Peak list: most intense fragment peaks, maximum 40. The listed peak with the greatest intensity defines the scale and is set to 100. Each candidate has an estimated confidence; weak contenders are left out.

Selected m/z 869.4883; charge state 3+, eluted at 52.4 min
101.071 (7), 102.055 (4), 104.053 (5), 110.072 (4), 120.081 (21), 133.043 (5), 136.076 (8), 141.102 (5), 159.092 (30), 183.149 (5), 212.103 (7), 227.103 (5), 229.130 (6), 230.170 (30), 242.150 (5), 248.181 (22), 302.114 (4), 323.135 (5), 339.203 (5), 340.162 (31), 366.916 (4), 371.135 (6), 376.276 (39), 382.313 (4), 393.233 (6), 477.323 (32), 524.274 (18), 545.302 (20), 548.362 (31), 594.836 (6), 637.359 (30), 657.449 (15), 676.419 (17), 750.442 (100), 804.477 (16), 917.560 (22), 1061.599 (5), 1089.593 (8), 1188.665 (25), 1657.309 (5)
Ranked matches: {"(tmt)-YMLLPNQVWDSIIQQATK(tmt)": "confident"}
PTMs: a TMT 6/10/11-plex tag on the N-terminus and a TMT 6/10/11-plex tag on K18; Calculated monoisotopic mass: 2605.4344 Da; Precursor mass error: +3.3 ppm; Matched intensity: 76%; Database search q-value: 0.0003
Interpreted peaks: 101.07: imm(Q) | 104.05: imm(M) | 136.08: imm(Y) | 159.09: imm(W) | 212.10: int(PN) | 230.17: whole tag | 242.15: int(IQ) | 302.11: int(WD) | 340.16: int(PNQ) | 376.28: y1 | 393.23: b1 | 477.32: y2 | 524.27: b2 | 548.36: y3 | 637.36: b3 | 676.42: y4 | 750.44: b4 | 804.48: y5 | 917.56: y6 | 1061.60: a7 | 1089.59: b7 | 1188.67: b8

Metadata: The biological source of the sample is Homo sapiens. Enzyme used for proteolysis: trypsin. Fragmentation type: HCD.